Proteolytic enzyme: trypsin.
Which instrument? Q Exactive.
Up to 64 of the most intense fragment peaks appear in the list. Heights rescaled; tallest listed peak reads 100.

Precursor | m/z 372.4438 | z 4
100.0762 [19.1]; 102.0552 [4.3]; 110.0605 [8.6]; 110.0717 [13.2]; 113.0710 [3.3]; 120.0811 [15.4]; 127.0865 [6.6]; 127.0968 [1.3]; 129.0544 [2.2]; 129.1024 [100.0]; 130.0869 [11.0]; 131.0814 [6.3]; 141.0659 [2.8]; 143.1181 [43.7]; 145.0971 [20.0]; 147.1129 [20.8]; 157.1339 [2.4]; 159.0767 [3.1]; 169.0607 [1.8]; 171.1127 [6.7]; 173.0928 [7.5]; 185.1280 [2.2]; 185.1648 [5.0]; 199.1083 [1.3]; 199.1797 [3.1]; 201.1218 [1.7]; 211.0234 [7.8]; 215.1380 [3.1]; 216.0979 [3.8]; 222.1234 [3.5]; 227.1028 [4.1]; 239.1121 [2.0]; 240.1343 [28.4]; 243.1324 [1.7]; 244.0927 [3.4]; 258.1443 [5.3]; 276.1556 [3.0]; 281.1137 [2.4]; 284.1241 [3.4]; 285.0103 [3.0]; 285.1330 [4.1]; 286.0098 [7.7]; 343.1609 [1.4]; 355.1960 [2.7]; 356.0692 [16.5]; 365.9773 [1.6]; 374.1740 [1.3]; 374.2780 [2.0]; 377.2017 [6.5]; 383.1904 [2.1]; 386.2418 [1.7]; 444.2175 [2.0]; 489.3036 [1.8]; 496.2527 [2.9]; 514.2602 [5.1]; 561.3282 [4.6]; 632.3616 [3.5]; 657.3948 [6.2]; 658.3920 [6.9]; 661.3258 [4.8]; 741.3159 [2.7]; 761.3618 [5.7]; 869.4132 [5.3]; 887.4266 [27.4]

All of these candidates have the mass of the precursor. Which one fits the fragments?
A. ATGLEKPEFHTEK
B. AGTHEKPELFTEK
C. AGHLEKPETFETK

Best fit: A

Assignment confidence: secure
Labelled peaks: 129.1024 is y1-H2O+; 887.4266 is y7+; 147.1129 is y1+; 145.0971 is a2+; 120.0811 is immonium F; 110.0717 is immonium H; 130.0869 is y1-NH3+; 173.0928 is b2+; 377.2017 is y3+; 258.1443 is y2-H2O+; 869.4132 is y7-H2O+; 514.2602 is y4+; 661.3258 is y5+; 102.0552 is immonium E; 276.1556 is y2+; 496.2527 is y4-H2O+; 741.3159 is internal-PEFHTE; 355.1960 is internal-EKP; 444.2175 is y7++; 374.1740 is internal-PEF